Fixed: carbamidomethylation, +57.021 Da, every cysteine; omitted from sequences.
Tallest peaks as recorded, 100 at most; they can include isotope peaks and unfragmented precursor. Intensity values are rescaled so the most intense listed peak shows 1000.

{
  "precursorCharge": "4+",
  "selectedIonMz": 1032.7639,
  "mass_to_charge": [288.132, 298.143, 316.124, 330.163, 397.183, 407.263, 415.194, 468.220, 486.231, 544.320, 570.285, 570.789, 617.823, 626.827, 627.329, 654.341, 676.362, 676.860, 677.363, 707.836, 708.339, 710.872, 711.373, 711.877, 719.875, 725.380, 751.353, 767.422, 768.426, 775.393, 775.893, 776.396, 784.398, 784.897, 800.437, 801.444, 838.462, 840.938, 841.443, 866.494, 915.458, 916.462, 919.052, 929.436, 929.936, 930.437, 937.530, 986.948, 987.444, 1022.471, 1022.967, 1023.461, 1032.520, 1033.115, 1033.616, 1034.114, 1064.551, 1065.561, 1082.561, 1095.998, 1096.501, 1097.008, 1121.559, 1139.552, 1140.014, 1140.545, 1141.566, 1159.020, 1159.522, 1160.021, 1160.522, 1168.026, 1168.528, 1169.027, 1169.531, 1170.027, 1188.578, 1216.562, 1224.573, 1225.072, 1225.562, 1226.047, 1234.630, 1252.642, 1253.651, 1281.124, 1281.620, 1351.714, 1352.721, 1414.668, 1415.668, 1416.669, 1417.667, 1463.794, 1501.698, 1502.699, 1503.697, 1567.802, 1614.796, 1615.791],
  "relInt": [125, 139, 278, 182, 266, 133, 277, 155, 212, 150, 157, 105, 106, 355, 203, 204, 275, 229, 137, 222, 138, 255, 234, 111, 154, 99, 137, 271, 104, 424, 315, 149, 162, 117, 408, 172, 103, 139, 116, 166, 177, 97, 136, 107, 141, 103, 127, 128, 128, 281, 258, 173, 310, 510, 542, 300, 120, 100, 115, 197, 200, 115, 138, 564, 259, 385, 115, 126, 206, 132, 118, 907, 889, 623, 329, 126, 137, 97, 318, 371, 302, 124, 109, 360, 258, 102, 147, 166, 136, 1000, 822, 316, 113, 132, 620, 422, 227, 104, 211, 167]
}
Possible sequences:
* EWVAPEKADIIVSELLGSFADNELSPECLDGAQHFLK (0.99)
Share of listed intensity explained: 84%; Bond coverage: 22 of 36; Protein match: Protein arginine N-methyltransferase 5 (PRMT5, O14744); Residues: 422-458; Protein's organism: Homo sapiens; Order taken from the database: E1-W2, P5-I10, G17-S18, N22-E23, P26-E27, C28-L29, G31-Q33, F35-K37
Assignments:
  407.263 y3
  544.320 y4
  800.437 y7
  915.458 y8
  1188.578 y10
  1414.668 y12
  707.836 y12++
  1501.698 y13
  751.353 y13++
  1614.796 y14
  929.436 y16++
  986.948 y17++
  1022.471 y18++
  1095.998 y19++
  1168.026 y21++
  1224.573 y22++
  1281.124 y23++
  316.124 b2
  415.194 b3
  486.231 b4
  1139.552 b10
  570.285 b10++
  1252.642 b11
  626.827 b11++
  1351.714 b12
  676.362 b12++
  719.875 b13++
  1567.802 b14
  784.398 b14++
  840.938 b15++
  1159.020 y21-H2O++
  1159.522 y21-NH3++
  397.183 b3-H2O
  468.220 b4-H2O
  1121.559 b10-H2O
  1234.630 b11-H2O
  617.823 b11-H2O++
  710.872 b13-H2O++
  775.393 b14-H2O++
  288.132 a2
  330.163 internal SEL
  654.341 internal PEKADI
  570.789 b10++ M+1
  627.329 b11++ M+1
  676.860 b12++ M+1
  677.363 b12++ M+2
  708.339 y12++ M+1
  711.373 b13-H2O++ M+1
  711.877 b13-H2O++ M+2
  775.893 b14-H2O++ M+1
  776.396 b14-H2O++ M+2
  784.897 b14++ M+1
  801.444 y7 M+1
  841.443 b15++ M+1
  916.462 y8 M+1
  929.936 y16++ M+1
  930.437 y16++ M+2
  987.444 y17++ M+1
  1022.967 y18++ M+1
  1023.461 y18++ M+2
  1096.501 y19++ M+1
  1097.008 y19++ M+2
  1140.545 b10 M+1
  1141.566 b10 M+2
  1160.021 y21-NH3++ M+1
  1160.522 y21-NH3++ M+2
  1168.528 y21++ M+1
  1169.027 y21++ M+2
  1169.531 y21++ M+3
  1225.072 y22++ M+1
  1225.562 y22++ M+2
  1226.047 y22++ M+3
  1253.651 b11 M+1
  1281.620 y23++ M+1
  1352.721 b12 M+1
  1415.668 y12 M+1
  1416.669 y12 M+2
  1417.667 y12 M+3
  1502.699 y13 M+1
  1503.697 y13 M+2
  1615.791 y14 M+1

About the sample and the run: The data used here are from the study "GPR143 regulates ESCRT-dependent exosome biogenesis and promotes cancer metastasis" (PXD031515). Origin (species): Homo sapiens. For these measurements the instrument was Q Exactive.